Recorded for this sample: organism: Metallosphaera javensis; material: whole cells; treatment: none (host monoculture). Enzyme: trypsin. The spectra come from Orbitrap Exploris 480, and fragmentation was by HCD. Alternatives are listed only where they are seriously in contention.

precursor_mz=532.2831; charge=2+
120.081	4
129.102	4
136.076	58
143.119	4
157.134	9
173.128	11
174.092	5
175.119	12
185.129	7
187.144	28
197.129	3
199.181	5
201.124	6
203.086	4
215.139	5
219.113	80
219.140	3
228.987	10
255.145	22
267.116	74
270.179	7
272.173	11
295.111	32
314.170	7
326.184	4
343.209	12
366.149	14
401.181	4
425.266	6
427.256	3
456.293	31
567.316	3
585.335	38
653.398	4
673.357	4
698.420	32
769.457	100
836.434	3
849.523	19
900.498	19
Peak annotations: 175.119 -> y1 | 272.173 -> y2 | 343.209 -> y3 | 456.293 -> y4 | 585.335 -> y5 | 698.420 -> y6 | 769.457 -> y7 | 900.498 -> y8 | 295.111 -> b2 | 366.149 -> b3 | 255.145 -> y2-NH3 | 326.184 -> y3-NH3 | 267.116 -> a2 | 157.134 -> AL-CO internal | 185.129 -> AL internal | 203.086 -> MA internal | 314.170 -> ALE internal | 427.256 -> ALEL internal | 136.076 -> imm. Y
Best candidate: YMALELAPR
Match probability: 99%
PTMs: none
Elemental formula: C48H78N12O13S
Explained intensity: 69%
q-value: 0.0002
Precursor neutral mass: 1062.552 Da